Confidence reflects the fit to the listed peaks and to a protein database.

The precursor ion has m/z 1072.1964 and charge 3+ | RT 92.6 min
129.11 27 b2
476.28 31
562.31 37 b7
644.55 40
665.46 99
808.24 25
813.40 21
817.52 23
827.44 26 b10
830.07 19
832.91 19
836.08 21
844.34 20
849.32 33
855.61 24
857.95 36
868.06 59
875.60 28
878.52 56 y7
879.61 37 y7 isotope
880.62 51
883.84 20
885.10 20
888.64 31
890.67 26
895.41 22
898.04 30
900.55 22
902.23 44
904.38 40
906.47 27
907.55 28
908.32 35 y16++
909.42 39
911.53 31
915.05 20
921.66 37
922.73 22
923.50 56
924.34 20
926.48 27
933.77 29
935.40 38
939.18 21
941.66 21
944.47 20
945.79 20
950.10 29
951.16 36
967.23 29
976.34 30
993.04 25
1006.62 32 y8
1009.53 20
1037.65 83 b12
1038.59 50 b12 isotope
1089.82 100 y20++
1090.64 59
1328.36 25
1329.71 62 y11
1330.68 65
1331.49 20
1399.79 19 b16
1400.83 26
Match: AGPPAPAPPAPIPPPAPSQSSPPEQPQSMEMR, probability 0.90
PTMs: none; Error: +2.7 ppm; Backbone bonds with an ion: 8 of 31; Organism: Homo sapiens; Neutral mass: 3213.567 Da; Order not fixed by the main ion series: A1-G2, P3-A7, P8-A10, P11-I12, P13-A16, P17-S21, P22-E24, P26-R32

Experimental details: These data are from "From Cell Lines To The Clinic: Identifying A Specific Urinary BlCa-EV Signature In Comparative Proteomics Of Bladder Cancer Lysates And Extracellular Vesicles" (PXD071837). The origin of the sample is Homo sapiens. Protein digestion was performed with trypsin. These are HCD spectra acquired on Orbitrap Eclipse. Fragment tolerance: 0.5 m/z.